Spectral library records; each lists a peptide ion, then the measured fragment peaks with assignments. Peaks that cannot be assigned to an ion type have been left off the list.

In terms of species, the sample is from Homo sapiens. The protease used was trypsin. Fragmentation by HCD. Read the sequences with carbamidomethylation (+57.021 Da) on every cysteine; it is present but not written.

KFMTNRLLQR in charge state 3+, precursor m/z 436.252
101.071 = 2 [imm(Q)]
101.107 = 1 [a1+]
104.053 = 4 [imm(M)]
112.087 = 3 [imm(R-NH3)]
120.080 = 18 [imm(F)]
157.107 = 2 [y1-H2O+]
158.092 = 3 [y1-NH3+]
175.118 = 27 [y1+]
259.143 = 1 [b2-NH3+]
286.149 = 2 [y2-NH3+]
303.175 = 2 [y2+]
400.247 = 2 [y6++]
416.258 = 4 [y3+]
430.251 = 3 [prec-H2O+++]
430.576 = 11 [prec-NH3+++]
450.772 = 7 [y7++]
494.275 = 2 [b8-NH3++]
507.291 = 6 [y8-H2O++]
516.290 = 45 [y8++]
529.349 = 4 [y4+]
581.316 = 5 [y9-NH3++]
589.824 = 100 [y9++]
668.416 = 1 [y5-NH3+]
782.460 = 3 [y6-NH3+]
883.502 = 6 [y7-NH3+]
Chance of being right: 0.99

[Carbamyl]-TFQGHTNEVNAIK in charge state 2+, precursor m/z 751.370
120.081 = 48 [imm(F)]
129.102 = 34 [y1-H2O+]
130.087 = 42 [y1-NH3+]
145.061 = 11 [b1+]
147.113 = 66 [y1+]
214.118 = 8 [int. VN]
260.197 = 31 [y2+]
274.118 = 27 [b2-H2O+]
276.133 = 13 [int. FQ]
331.234 = 10 [y3+]
420.187 = 9 [b3+]
445.276 = 32 [y4+]
479.698 = 10 [b8++]
504.271 = 13 [y9-H2O++]
513.273 = 9 [y9++]
541.782 = 12 [y10++]
544.347 = 15 [y5+]
586.271 = 27 [a5+]
596.803 = 12 [y11-H2O++]
597.301 = 52 [y11-NH3++]
605.810 = 14 [y11++]
614.262 = 16 [b5+]
679.340 = 52 [y12++]
679.847 = 57 [y12++ isotope]
742.368 = 39 [prec-H2O++]
742.868 = 64 [prec-NH3++]
787.427 = 46 [y7+]
888.474 = 94 [y8+]
958.394 = 66 [b8+]
1025.540 = 56 [y9+]
1057.471 = 36 [b9+]
1082.551 = 100 [y10+]
1171.504 = 34 [b10+]
1225.533 = 15 [b11-NH3+]
1242.549 = 54 [b11+]
1355.634 = 14 [b12+]
Chance of being right: 0.90